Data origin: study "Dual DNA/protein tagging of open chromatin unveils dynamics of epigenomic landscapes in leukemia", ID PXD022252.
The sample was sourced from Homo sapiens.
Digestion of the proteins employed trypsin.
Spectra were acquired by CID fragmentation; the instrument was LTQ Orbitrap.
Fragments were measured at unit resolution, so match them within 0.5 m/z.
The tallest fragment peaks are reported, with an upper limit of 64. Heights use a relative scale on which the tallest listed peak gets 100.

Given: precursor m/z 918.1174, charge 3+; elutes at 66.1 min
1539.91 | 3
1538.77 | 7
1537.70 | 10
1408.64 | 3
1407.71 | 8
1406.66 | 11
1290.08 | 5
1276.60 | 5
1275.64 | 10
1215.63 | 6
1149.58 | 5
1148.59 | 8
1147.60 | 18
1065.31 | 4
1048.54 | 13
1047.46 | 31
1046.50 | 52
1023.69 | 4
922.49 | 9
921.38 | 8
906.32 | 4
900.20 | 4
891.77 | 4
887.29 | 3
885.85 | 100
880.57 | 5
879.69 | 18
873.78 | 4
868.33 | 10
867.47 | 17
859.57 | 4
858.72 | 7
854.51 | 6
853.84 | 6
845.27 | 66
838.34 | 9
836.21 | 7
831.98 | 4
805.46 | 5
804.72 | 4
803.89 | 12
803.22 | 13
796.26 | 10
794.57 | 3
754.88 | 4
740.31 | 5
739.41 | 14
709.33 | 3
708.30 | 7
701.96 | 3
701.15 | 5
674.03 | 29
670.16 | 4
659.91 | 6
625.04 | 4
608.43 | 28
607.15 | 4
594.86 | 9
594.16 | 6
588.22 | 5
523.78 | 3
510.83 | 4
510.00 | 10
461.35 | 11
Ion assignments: 607.15 y5; 708.30 y6; 1046.50 y9; 523.78 y9(2+); 1147.60 y10; 1275.64 y11; 1406.66 y12; 1537.70 y13; 867.47 y15(2+); 588.22 b3; 838.34 b5; 1215.63 b8; 608.43 b8(2+); 674.03 b9(2+); 739.41 b10(2+); 803.22 b11(2+); 921.38 b6-H3PO4; 461.35 b6-H3PO4(2+); 625.04 b9-H3PO4(2+); 754.88 b11-H3PO4(2+); 510.00 b7-H3PO4(2+) or b6(2+); 845.27 b12-H2O(2+) or b12-NH3(2+); 885.85 prec-H3PO4(3+); 709.33 y6+i; 1047.46 y9+i; 1276.60 y11+i; 1407.71 y12+i; 1538.77 y13+i
Putative IDs:
* (tmt)-EQTLHT(ph)PVMMQTPQLTSTIMR	0.95
PTMs: a TMT 6/10/11-plex tag on the N-terminus and phosphorylation on T6
Formula: C111[13C]4H196N30[15N]O38PS3
Calculated mass: 2751.3362 Da
Error: -2.1 ppm
Explained intensity: 69%
Bonds covered: 10 of 20
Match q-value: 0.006
Protein: Cohesin subunit SA-2 (STAG2, Q8N3U4)
Species: Homo sapiens